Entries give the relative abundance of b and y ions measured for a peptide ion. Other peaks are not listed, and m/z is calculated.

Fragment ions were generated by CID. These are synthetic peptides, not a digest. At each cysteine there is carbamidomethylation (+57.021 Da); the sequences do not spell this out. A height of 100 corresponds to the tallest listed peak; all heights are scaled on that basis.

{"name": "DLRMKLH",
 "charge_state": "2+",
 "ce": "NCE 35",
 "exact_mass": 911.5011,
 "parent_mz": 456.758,
 "mz": [156.077, 229.118, 269.161, 322.681, 342.702, 379.223, 385.219, 397.256, 399.244, 516.260, 528.296, 644.355, 684.397, 757.439, 797.481],
 "ab": [28, 8, 6, 2, 7, 5, 6, 6, 100, 4, 6, 10, 2, 23, 1],
 "ion": ["y1", "b2", "y2", "b5^2", "y5^2", "b6^2", "b3", "y3", "y6^2", "b4", "y4", "b5", "y5", "b6", "y6"]}

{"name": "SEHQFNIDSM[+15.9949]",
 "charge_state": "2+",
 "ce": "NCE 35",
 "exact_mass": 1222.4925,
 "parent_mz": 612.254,
 "mz": [217.082, 253.085, 315.138, 354.141, 368.112, 372.159, 428.701, 481.196, 482.199, 486.215, 504.216, 529.731, 595.239, 629.268, 742.308, 743.311, 856.395, 870.366, 971.422, 1007.425, 1058.454],
 "ab": [1, 26, 4, 3, 40, 1, 1, 20, 12, 2, 1, 8, 25, 18, 5, 32, 100, 3, 50, 3, 28],
 "ion": ["b2", "y2", "b5^2", "b3", "y3", "b6^2", "b7^2", "y4", "b4", "b8^2", "y8^2", "b9^2", "y5", "b5", "y6", "b6", "b7", "y7", "b8", "y8", "b9"]}

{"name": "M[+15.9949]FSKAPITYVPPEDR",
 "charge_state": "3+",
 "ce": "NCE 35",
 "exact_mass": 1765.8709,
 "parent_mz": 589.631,
 "mz": [175.119, 210.098, 258.624, 290.146, 291.141, 295.111, 307.151, 339.668, 356.685, 382.143, 396.210, 419.188, 438.217, 446.733, 488.740, 510.238, 516.241, 528.265, 545.282, 577.799, 581.275, 593.809, 613.294, 629.327, 674.852, 678.328, 693.375, 712.362, 736.891, 739.373, 791.412, 796.887, 875.426, 892.460, 976.473, 1055.523, 1154.591, 1385.742],
 "ab": [1, 1, 1, 1, 1, 1, 22, 1, 3, 1, 1, 1, 2, 2, 2, 2, 8, 28, 2, 63, 8, 1, 100, 1, 1, 1, 3, 6, 2, 1, 4, 1, 2, 3, 1, 6, 7, 1],
 "ion": ["y1", "y3^2", "y4^2", "y2", "b5^2", "b2", "y5^2", "b6^2", "y6^2", "b3", "b7^2", "y3", "y7^2", "b8^2", "y8^2", "b4", "y4", "b9^2", "y9^2", "b10^2", "b5", "y10^2", "y5", "y11^2", "b12^2", "b6", "y12^2", "y6", "y13^2", "b13^2", "b7", "b14^2", "y7", "b8", "y8", "b9", "b10", "y12"]}

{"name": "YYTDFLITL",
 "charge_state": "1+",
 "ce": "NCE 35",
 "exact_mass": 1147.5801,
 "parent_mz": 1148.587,
 "mz": [327.134, 346.234, 428.182, 459.318, 543.209, 606.386, 690.277, 721.413, 803.361, 822.461, 916.445, 985.524, 1017.493],
 "ab": [1, 1, 1, 2, 6, 2, 7, 1, 45, 1, 100, 1, 47],
 "ion": ["b2", "y3", "b3", "y4", "b4", "y5", "b5", "y6", "b6", "y7", "b7", "y8", "b8"]}

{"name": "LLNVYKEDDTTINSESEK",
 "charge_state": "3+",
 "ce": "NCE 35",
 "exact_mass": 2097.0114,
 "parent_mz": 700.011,
 "mz": [227.175, 276.155, 290.135, 341.218, 347.156, 363.187, 366.226, 403.698, 440.287, 454.222, 488.261, 492.230, 504.746, 545.774, 562.259, 579.262, 596.298, 603.350, 646.822, 684.294, 693.305, 731.445, 748.342, 760.386, 803.902, 806.389, 829.873, 860.488, 879.407, 907.437, 911.939, 975.515, 976.460, 992.971, 1008.484, 1090.542, 1123.511, 1191.589, 1238.538, 1292.637, 1367.581, 1405.721],
 "ab": [12, 2, 1, 14, 3, 11, 1, 11, 23, 12, 4, 12, 7, 11, 4, 33, 32, 12, 42, 10, 100, 6, 11, 18, 9, 65, 78, 5, 27, 23, 3, 7, 9, 12, 7, 9, 3, 10, 1, 12, 1, 2],
 "ion": ["b2", "y2", "y5^2", "b3", "y6^2", "y3", "b6^2", "y7^2", "b4", "y8^2", "b8^2", "y4", "y9^2", "b9^2", "y10^2", "y5", "b10^2", "b5", "b11^2", "y12^2", "y6", "b6", "y13^2", "b13^2", "b14^2", "y7", "y14^2", "b7", "y15^2", "y8", "b16^2", "b8", "b17^2", "y17^2", "y9", "b9", "y10", "b10", "y11", "b11", "y12", "b12"]}